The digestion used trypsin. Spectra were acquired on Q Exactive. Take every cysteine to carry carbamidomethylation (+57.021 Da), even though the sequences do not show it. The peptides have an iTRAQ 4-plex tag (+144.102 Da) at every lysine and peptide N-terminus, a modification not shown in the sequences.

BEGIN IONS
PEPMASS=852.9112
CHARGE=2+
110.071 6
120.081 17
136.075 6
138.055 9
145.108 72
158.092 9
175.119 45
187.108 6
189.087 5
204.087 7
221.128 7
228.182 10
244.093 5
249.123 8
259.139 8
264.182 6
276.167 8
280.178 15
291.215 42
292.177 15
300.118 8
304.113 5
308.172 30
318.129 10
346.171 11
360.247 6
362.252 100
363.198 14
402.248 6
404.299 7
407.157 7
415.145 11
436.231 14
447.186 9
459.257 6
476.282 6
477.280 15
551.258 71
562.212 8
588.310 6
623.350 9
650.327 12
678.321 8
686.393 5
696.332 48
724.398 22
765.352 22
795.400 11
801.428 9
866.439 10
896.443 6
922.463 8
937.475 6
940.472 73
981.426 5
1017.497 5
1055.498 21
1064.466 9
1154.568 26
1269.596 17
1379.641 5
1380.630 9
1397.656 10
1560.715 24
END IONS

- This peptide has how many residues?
  13 amino acid residues.

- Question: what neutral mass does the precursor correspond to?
  With 1.00728 as the proton mass, (m/z − 1.00728) × 2 = 1703.808 Da.

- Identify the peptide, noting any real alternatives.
  #1 YQDVDSETFISTR: 99%

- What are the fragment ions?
  940.472 y8; 145.108 intact tag; 551.258 b3; 175.119 y1; 308.172 b1; 1154.568 y10; 765.352 b5; 724.398 y6; 1055.498 y9; 120.081 imm(F); 1269.596 y11; 280.178 a1; 363.198 y3; 436.231 b2; 650.327 b4; 346.171 y3-NH3; 1397.656 y12; 318.129 int SET; 1064.466 b8-H2O; 623.350 y5; 1380.630 y12-NH3; 158.092 y1-NH3; 922.463 y8-H2O; 259.139 y2-NH3; 276.167 y2; 300.118 int SET-H2O; 249.123 int TF; 221.128 int TF-CO; 476.282 y4; 459.257 y4-NH3; 136.075 imm(Y); 1379.641 y12-H2O; 189.087 int ST; 981.426 b7; 244.093 int QD

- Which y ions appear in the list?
  y1, y2, y3, y4, y5, y6, y8, y9, y10, y11 and y12.

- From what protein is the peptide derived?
  Threonine synthase-like 1 (Thnsl1, Q8BH55), residues 223 to 235.

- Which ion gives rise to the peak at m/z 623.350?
  m/z 623.350 represents y5, namely the last 5 residues (FISTR), charge 1+.

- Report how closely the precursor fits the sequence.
  Calculation gives m/z 852.9135, hence an error of -2.7 ppm.